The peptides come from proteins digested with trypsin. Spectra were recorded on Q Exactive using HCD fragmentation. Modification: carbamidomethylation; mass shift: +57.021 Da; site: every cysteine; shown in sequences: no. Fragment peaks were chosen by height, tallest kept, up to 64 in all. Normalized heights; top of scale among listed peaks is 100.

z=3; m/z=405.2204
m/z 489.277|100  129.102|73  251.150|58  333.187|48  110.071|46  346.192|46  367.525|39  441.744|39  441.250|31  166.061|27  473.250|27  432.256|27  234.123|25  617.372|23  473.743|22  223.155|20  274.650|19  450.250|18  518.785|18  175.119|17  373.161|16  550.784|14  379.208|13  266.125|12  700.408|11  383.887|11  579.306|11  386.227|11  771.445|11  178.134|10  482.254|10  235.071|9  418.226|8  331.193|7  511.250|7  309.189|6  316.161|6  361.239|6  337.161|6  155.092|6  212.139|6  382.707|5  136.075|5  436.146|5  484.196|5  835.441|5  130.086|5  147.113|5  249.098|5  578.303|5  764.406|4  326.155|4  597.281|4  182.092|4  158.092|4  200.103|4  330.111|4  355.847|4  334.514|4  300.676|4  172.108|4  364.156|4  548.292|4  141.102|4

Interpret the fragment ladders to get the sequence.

The precursor sits at m/z 405.2204 with charge 3+, so the neutral mass is 1212.639 Da.

For the y series, read from the C-terminus and start from water plus a proton (19.018):
y1 175.119: +156.101 = R
y3 333.187: +158.068 = a gap that could be A + S, or G + T
y4 432.256: +99.069 = V
y5 489.277: +57.021 = G
y6 617.372: +128.095 = K
y7 764.406: +147.034 = M(+15.99)
y8 835.441: +71.035 = A
From: last y ion; to: whole peptide (MH+); difference: 378.21 = residues left unassigned

b ladder as read from the N-terminus, with a proton (1.007) as the base:
b2 251.150: +250.143 = a gap that could be H + L/I
b3 379.208: +128.058 = Q
b5 597.281: +218.073 = a gap that could be A + M(+15.99), or M + S

Sequence with mass gaps: (250.143 Da)QAM(ox)KGV(158.068 Da)R.

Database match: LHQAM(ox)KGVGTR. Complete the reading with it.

LH accounts for the 250.143 gap (calc. 250.143).
GT accounts for the 158.068 gap (calc. 158.069).
Whole peptide: calculated 1212.640 Da, measured 1212.639.

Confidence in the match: very strong, 99%
Peak identities: 110.071 imm. H, 158.092 y1-NH3+, 172.108 internal QA-CO, 175.119 y1+, 200.103 internal QA, 223.155 a2+, 251.150 b2+, 266.125 internal HQ, 300.676 y6-NH3++, 309.189 y6++, 316.161 y3-NH3+, 333.187 y3+, 337.161 internal HQA, 367.525 y10+++, 379.208 b3+, 382.707 y7++, 383.887 precursor-CH4SO+++, 386.227 y8-CH4SO++, 418.226 y8++, 432.256 y4+, 473.250 y9-H2O++, 473.743 y9-NH3++, 482.254 y9++, 484.196 internal HQAM(ox), 489.277 y5+, 518.785 y10-CH4SO++, 550.784 y10++, 597.281 b5+, 617.372 y6+, 700.408 y7-CH4SO+, 764.406 y7+, 771.445 y8-CH4SO+, 835.441 y8+